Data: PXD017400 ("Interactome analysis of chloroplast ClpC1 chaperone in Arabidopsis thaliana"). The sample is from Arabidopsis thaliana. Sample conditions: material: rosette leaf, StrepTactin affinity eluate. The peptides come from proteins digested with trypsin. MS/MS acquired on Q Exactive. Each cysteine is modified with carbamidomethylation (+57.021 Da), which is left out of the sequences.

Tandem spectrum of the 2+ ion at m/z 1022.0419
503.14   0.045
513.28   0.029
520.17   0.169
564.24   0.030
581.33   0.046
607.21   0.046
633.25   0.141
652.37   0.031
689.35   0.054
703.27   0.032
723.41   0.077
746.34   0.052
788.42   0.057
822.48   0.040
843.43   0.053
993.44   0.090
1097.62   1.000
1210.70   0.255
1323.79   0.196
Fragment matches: {"b6": 607.21, "y10": 1097.62, "y11": 1210.70, "y12": 1323.79}
Proposed peptides:
- M[+15.9949]EDGTGLLLPIIVLEMPSV (60%)
Neutral mass: 2042.069 Da